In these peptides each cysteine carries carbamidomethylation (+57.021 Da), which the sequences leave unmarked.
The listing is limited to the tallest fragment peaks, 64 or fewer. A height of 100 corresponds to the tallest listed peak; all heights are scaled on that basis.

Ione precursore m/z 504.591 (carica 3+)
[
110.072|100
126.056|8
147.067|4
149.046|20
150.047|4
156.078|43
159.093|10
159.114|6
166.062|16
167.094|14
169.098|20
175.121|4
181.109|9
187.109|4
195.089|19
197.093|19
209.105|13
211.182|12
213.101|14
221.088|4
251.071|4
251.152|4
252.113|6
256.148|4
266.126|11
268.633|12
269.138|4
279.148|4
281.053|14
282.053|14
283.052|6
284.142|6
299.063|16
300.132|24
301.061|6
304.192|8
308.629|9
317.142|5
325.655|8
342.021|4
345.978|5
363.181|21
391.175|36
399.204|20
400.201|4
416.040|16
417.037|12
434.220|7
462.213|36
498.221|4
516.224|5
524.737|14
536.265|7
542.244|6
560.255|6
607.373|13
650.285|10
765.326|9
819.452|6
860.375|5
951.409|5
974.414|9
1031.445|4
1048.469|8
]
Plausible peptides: unidentified
Observed mass: 1510.751 Da

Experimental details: Sample species: Homo sapiens. Sample conditions: strain: LNCaP; material: cells; health: prostate cancer; genotype: overexpression of Flag-VDAC1; treatment: anti-Flag pull-down of VDAC1; extract: anti-Flag immunoprecipitate, gel bands. Proteolysis: trypsin. The peptide ions were fragmented by HCD; the mass spectrometer was Q Exactive HF.